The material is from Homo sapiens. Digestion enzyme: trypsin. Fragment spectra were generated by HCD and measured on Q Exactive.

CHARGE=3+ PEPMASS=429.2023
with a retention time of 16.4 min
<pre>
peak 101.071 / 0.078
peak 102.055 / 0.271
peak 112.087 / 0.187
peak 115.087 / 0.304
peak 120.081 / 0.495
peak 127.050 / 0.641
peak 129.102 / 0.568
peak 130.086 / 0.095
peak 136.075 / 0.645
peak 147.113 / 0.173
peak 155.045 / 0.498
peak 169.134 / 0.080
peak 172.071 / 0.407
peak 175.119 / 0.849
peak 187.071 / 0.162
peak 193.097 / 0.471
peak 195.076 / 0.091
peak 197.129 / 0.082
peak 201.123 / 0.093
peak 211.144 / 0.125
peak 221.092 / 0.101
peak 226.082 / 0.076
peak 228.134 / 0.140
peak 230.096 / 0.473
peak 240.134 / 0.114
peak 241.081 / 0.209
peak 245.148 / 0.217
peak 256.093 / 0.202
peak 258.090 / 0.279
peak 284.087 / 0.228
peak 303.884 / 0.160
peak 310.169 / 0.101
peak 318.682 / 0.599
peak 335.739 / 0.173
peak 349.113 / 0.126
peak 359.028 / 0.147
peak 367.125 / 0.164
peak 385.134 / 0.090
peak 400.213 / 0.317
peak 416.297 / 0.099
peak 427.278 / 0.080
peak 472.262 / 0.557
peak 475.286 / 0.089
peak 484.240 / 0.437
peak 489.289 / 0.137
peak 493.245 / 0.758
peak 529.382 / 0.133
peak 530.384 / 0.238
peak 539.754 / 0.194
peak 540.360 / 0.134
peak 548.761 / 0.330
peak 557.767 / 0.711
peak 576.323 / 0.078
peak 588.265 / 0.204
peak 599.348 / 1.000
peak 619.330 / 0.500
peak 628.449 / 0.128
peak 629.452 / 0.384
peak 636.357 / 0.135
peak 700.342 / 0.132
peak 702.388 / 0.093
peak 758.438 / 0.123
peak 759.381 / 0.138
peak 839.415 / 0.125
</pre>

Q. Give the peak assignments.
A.
- 175.119: y1
- 489.289: y4
- 245.148: y4++
- 636.357: y5
- 318.682: y5++
- 400.213: y6++
- 493.245: y8++
- 557.767: y9++
- 172.071: b2
- 472.262: y4-NH3
- 619.330: y5-NH3
- 310.169: y5-NH3++
- 839.415: y7-NH3
- 484.240: y8-H2O++
- 548.761: y9-H2O++
- 155.045: b2-NH3
- 284.087: b3-NH3
- 187.071: internal EG
- 193.097: internal GY-CO
- 221.092: internal GY
- 102.055: imm. E
- 112.087: imm. R-NH3
- 120.081: imm. F
- 136.075: imm. Y

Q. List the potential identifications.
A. GNEEGYFGTRR
Reliability: almost certain, 99%
Next best: none